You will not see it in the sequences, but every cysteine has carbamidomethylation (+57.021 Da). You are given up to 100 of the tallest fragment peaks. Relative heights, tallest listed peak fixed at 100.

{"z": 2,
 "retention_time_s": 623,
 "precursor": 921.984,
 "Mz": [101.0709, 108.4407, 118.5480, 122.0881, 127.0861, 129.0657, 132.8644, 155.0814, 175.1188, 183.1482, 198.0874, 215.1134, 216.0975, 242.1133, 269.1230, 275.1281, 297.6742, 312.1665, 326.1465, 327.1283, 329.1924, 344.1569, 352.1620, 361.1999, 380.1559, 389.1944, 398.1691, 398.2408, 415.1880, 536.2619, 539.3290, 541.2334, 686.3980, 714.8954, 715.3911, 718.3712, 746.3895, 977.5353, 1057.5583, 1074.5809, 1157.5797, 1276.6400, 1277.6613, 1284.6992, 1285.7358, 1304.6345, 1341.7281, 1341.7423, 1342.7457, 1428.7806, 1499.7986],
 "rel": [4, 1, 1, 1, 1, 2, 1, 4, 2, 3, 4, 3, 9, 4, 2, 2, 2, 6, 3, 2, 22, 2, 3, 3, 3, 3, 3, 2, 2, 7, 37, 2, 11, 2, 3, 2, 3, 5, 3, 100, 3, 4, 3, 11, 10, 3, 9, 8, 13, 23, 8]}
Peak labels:
y(1)	175.1188
y(3)	329.1924
y(5)	539.3290
y(6)	686.3980
y(9)	977.5353
y(10)	1074.5809
y(13)	1341.7423
y(14)	1428.7806
y(14) 2+	714.8954
y(15)	1499.7986
b(2)	129.0657
b(3)	216.0975
b(4)	344.1569
b(5)	415.1880
b(13)	1157.5797
b(14)	1304.6345
y(2)-NH3	215.1134
y(3)-NH3	312.1665
y(10)-NH3	1057.5583
b(3)-H2O	198.0874
b(4)-H2O	326.1465
b(4)-NH3	327.1283
b(5)-NH3	398.1691
b(7)-H2O	541.2334
a(2)	101.0709
a(14)	1276.6400
int(GP-CO)	127.0861
int(GP)	155.0814
int(SGP)	242.1133
int(PGPH)	389.1944
int(PGPHF)	536.2619
y(14) 2+ isotope	715.3911
y(13) isotope	1342.7457
Possible sequences:
  GASQASGPLPGPHFPLPGR, probability 0.99
Molecular formula: C83H127N25O23 | Share of listed intensity explained: 83% | Bonds covered: 11 of 18 | Observed mass: 1841.953 Da | Order not shown by the fragments: G1-A2, G7-L9, G11-H13, P15-L16, P17-G18

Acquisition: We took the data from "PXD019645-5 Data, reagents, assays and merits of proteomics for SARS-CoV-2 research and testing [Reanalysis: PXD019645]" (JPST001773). Proteins were proteolysed with trypsin. Data acquired on Orbitrap Fusion Lumos.